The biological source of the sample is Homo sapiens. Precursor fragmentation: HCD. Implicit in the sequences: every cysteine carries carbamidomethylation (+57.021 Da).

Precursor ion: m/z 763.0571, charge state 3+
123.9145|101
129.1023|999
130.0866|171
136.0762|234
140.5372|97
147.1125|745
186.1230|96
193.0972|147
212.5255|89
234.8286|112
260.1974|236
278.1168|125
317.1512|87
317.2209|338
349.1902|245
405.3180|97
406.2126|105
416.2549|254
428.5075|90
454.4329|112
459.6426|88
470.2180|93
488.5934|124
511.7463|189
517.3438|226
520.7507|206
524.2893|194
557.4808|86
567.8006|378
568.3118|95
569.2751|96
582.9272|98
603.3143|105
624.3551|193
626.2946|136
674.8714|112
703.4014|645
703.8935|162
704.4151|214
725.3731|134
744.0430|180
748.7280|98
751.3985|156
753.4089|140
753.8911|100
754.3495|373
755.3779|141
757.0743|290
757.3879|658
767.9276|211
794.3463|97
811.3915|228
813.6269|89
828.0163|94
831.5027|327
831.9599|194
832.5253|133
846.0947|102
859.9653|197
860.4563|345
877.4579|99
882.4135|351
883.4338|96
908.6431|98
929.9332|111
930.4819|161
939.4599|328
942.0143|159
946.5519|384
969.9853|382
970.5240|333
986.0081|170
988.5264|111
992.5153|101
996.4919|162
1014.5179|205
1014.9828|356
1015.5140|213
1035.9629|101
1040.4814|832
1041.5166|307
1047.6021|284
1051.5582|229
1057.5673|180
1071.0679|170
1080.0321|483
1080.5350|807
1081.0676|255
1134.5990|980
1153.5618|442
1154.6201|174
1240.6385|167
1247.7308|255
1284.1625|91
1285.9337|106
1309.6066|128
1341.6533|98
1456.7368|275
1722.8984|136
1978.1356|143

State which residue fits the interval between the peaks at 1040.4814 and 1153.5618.
The match is leucine or isoleucine (L/I): gap 113.0804, residue mass 113.0841.

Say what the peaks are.
- 147.11: y1 +K
- 260.20: y2 +I
- 317.22: y3 +G
- 517.34: y5 +SL
- 703.40: y7 +GE
- 831.50: y8 +K
- 416.25: y8²⁺
- 524.29: y10²⁺ +TD
- 1134.60: y11 +S
- 567.80: y11²⁺
- 624.36: y12²⁺ +L
- 674.87: y13²⁺ +T
- 859.97: y18²⁺
- 969.99: y20²⁺ +GY
- 1080.03: y22²⁺ +GY
- 186.12: b2 +KG
- 349.19: b3 +Y
- 406.21: b4 +G
- 569.28: b5 +Y
- 626.29: b6 +G
- 754.35: b7 +Q
- 882.41: b9 +GA
- 470.22: b10²⁺ +G
- 1040.48: b11 +T
- 520.75: b11²⁺
- 1153.56: b12 +L
- 1341.65: b14 +ST
- 129.10: y1-H2O
- 130.09: y1-NH3
- 794.35: b8-NH3
- 511.75: b11-H2O²⁺
- 757.39: precursor-NH3³⁺
- 278.12: int. GYG
- 136.08: imm. Y
- 1080.54: y22²⁺ iso1

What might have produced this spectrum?
KGYGYGQGAGTLSTDKGESLGIK
Estimated probability: 99%
Not ruled out: none in contention